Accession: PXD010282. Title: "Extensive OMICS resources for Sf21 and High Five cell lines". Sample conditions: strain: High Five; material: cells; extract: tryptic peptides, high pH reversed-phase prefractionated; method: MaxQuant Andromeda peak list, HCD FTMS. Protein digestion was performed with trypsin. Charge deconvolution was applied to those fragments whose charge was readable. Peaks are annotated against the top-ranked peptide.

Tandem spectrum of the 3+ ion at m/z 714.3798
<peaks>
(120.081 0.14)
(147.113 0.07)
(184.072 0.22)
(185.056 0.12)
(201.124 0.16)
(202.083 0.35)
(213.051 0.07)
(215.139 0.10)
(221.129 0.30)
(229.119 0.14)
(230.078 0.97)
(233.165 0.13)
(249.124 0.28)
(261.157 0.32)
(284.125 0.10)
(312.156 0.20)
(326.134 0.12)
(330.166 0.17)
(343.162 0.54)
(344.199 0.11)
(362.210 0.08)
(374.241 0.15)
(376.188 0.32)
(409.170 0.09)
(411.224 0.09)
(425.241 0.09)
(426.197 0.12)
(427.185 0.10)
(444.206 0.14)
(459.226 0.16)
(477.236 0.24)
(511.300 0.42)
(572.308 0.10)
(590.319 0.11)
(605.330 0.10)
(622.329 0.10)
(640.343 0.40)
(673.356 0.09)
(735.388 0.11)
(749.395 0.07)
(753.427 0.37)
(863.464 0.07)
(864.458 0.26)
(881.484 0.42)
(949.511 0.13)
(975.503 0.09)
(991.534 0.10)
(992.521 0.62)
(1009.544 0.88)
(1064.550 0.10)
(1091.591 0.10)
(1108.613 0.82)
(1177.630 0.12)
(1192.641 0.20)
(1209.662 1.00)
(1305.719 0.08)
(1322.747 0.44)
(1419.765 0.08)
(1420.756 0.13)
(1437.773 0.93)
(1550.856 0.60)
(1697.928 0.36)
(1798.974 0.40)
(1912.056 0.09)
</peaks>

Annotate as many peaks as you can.
147.113 y1+
261.157 y2+
374.241 y3+
511.300 y4+
640.343 y5+
753.427 y6+
881.484 y7+
1009.544 y8+
1108.613 y9+
1209.662 y10+
605.330 y10++
1322.747 y11+
1437.773 y12+
1550.856 y13+
1697.928 y14+
1798.974 y15+
1912.056 y16+
230.078 b2+
343.162 b3+
444.206 b4+
622.329 y5-H2O+
864.458 y7-NH3+
991.534 y8-H2O+
992.521 y8-NH3+
1091.591 y9-NH3+
1192.641 y10-NH3+
1305.719 y11-NH3+
1419.765 y12-H2O+
1420.756 y12-NH3+
213.051 b2-NH3+
326.134 b3-NH3+
426.197 b4-H2O+
427.185 b4-NH3+
202.083 a2+
201.124 TV internal
215.139 LT internal
221.129 TF-CO internal
229.119 DL internal
249.124 TF internal
312.156 DLT-H2O internal
330.166 DLT internal
344.199 LTF-H2O internal
362.210 LTF internal
376.188 FLD internal
477.236 DLTF internal
120.081 immonium F

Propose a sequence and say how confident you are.
NDLTFLDLTVQQIEHLNK
Confidence: 0.99
Alternatives: n/a

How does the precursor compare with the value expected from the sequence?
That is an error of +0.5 ppm, since the calculated m/z is 714.3794.

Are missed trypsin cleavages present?
Count: 0.

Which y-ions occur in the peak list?
y1, y2, y3, y4, y5, y6, y7, y8, y9, y10, y11, y12, y13, y14, y15 and y16.

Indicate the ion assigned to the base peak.
That's y10+ at m/z 1209.662, in other words the last 10 residues (TVQQIEHLNK), charge 1+.